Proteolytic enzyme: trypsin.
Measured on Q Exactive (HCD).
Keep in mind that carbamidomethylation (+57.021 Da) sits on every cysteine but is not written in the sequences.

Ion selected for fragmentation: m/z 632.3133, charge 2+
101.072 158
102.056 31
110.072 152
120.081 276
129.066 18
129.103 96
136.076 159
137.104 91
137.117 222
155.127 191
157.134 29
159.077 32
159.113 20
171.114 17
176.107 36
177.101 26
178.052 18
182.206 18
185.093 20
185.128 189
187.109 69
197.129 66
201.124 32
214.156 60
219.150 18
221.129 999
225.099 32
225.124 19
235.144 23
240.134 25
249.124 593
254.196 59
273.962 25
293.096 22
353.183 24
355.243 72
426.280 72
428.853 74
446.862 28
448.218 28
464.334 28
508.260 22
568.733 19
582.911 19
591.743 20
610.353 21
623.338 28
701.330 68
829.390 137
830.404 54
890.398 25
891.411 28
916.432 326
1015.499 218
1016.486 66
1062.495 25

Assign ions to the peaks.
155.13 (y1 +K[+8.0142]) | 355.24 (y3 +SI) | 426.28 (y4 +A) | 701.33 (y6 +CD) | 829.39 (y8 +GA) | 916.43 (y9 +S) | 1015.50 (y10 +V) | 508.26 (y10++) | 249.12 (b2 +TF) | 137.12 (y1-H2O) | 221.13 (a2) | 101.07 (int. GA-CO) | 129.07 (int. GA) | 159.08 (int. AS) | 159.11 (int. VS-CO) | 187.11 (int. VS) | 201.12 (int. SI) | 120.08 (imm(F))

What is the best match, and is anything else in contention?
TFVSGACDASIK[+8.0142]
Reliability: 99%

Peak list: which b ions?
b2.

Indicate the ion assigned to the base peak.
At m/z 221.129 the ion is a2, which denotes the first 2 residues (TF), charge 1+, minus CO.

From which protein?
Guanine nucleotide-binding protein G(I)/G(S)/G(T) subunit beta-2 (GNB2, P62879, Homo sapiens), residues 198 to 209.